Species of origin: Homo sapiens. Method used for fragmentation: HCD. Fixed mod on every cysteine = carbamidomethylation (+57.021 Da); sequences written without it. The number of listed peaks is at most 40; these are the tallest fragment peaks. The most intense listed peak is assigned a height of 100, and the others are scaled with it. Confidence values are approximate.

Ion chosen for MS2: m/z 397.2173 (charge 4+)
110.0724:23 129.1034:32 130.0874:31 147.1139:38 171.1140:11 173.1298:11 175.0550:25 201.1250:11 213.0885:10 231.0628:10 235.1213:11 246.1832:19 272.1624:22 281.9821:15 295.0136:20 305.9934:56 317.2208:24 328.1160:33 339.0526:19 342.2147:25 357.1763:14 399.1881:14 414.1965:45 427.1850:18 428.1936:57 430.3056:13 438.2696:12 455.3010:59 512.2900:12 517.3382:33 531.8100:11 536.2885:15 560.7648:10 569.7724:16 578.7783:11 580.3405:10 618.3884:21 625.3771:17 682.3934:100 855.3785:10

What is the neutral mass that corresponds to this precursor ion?
Subtract 1.00728 from the m/z and multiply the result by 4: 1584.840 Da.

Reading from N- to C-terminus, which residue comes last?
Residue: lysine (K).

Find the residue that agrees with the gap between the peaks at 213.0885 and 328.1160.
Observed difference: 115.0275. Matching residue: aspartate (D). Residue mass: 115.0269.

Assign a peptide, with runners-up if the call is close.
PDDVPHGHITSLAVK, probability 0.99

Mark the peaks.
y1 at 147.1139, y2 at 246.1832, y3 at 317.2208, y4 at 430.3056, y5 at 517.3382, y6 at 618.3884, y10 2+ at 531.8100, y11 2+ at 580.3405, b2 at 213.0885, b3 at 328.1160, b4 at 427.1850, b8 at 855.3785, b8 2+ at 428.1936, b10 3+ at 357.1763, b11 2+ at 578.7783, y1-H2O at 129.1034, y1-NH3 at 130.0874, b11-H2O 2+ at 569.7724, a4 at 399.1881, int AV at 171.1140, int SL-CO at 173.1298, int SL at 201.1250, int DD at 231.0628, int PH at 235.1213, int SLA at 272.1624, Imm-H at 110.0724

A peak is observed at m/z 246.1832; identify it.
Ion y2 is the peak at m/z 246.1832: the last 2 residues (VK), charge 1+.